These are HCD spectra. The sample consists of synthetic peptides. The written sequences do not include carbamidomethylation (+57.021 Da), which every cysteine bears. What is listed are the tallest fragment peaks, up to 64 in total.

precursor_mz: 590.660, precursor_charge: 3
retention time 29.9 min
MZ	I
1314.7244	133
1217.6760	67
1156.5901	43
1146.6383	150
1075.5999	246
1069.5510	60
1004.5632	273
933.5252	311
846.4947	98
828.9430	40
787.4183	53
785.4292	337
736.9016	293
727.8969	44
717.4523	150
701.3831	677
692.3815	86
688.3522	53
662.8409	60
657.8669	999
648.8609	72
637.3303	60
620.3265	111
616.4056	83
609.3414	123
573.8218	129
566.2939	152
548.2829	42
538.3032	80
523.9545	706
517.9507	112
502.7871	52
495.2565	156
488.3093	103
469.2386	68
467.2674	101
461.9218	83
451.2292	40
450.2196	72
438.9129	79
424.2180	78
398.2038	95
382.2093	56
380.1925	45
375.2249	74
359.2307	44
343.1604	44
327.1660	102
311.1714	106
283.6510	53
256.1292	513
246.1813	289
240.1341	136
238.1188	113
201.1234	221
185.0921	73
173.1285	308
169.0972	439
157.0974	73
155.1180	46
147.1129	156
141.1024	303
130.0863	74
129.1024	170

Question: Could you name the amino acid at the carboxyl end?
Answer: Lysine [K].

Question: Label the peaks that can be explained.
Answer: {"147.11": "y1", "246.18": "y2", "375.22": "y3", "488.31": "y4", "616.41": "y5", "717.45": "y6", "359.23": "y6^2", "846.49": "y7", "933.53": "y8", "467.27": "y8^2", "1004.56": "y9", "502.79": "y9^2", "1075.60": "y10", "538.30": "y10^2", "1146.64": "y11", "573.82": "y11^2", "1217.68": "y12", "609.34": "y12^2", "1314.72": "y13", "657.87": "y13^2", "701.38": "y14^2", "736.90": "y15^2", "785.43": "y16^2", "523.95": "y16^3", "828.94": "y17^2", "201.12": "b2", "129.10": "y1-H2O", "130.09": "y1-NH3", "648.86": "y13-H2O^2", "692.38": "y14-H2O^2", "727.90": "y15-H2O^2", "173.13": "a2", "141.10": "int. PA-CO", "157.10": "int. SP-CO", "169.10": "int. PA", "185.09": "int. SP", "238.12": "int. SPA-H2O", "240.13": "int. PAA", "256.13": "int. SPA", "311.17": "int. PAAA", "327.17": "int. ASPA", "343.16": "int. SPAS", "382.21": "int. PAAAA", "424.22": "int. PASPA", "469.24": "int. PAAAAS", "495.26": "int. PASPAA"}

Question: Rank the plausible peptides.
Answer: LSPASPAAAASETKIEVK
Match confidence: 0.99